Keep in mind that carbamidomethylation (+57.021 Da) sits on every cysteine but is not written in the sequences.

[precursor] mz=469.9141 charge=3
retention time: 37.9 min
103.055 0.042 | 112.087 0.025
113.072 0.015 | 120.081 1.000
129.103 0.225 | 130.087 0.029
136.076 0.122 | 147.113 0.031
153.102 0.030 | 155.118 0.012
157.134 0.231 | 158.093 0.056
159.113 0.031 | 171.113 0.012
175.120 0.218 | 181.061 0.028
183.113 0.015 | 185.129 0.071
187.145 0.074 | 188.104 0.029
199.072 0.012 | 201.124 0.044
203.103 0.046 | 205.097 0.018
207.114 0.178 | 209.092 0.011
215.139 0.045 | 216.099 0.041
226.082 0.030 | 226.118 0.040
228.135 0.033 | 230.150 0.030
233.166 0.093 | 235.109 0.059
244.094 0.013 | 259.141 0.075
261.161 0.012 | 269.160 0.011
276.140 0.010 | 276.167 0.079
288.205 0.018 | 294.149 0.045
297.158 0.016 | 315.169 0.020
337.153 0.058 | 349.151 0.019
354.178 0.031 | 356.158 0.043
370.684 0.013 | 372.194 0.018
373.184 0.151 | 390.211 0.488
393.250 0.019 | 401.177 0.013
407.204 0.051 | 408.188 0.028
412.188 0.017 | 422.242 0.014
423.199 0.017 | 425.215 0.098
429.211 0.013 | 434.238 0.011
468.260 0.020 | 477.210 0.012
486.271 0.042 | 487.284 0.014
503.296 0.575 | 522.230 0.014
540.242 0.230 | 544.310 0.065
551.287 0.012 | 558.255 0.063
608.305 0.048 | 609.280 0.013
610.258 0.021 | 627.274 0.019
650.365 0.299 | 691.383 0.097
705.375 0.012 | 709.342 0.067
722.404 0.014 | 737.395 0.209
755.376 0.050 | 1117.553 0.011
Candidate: ENKADISFINTR
Confidence in the match: very high
Other candidates: none
Precursor mass error: +3.6 ppm | Cleavages seen: 8 of 11 | Protein match: Uncharacterized protein (HMPREF9195_01286, A0AA87NUP3) | Neutral mass: 1406.720 Da | Order taken from the database: E1-N2, K3-D5
Ion assignments: {"175.120": "y1 +R", "276.167": "y2 +T", "390.211": "y3 +N", "503.296": "y4 +I", "650.365": "y5 +F", "737.395": "y6 +S", "244.094": "b2 +EN", "558.255": "b5 +KAD", "158.093": "y1-NH3", "259.141": "y2-NH3", "373.184": "y3-NH3", "486.271": "y4-NH3", "226.082": "b2-H2O", "354.178": "b3-H2O", "425.215": "b4-H2O", "540.242": "b5-H2O", "370.684": "b7-H2O^2+", "608.305": "b11-H2O^2+", "216.099": "a2", "183.113": "int(IS-H2O)", "201.124": "int(IS)", "207.114": "int(SF-CO)", "228.135": "int(IN)", "233.166": "int(FI-CO)", "235.109": "int(SF)", "261.161": "int(FI)", "315.169": "int(KAD)", "429.211": "int(NKAD)", "112.087": "imm. R-NH3", "120.081": "imm. F"}

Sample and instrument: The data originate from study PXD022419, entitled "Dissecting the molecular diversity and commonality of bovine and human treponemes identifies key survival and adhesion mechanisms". The sample: organism: Treponema sp. T19; material: cell pellet. Proteins were cut into peptides with trypsin. Instrument = Q Exactive.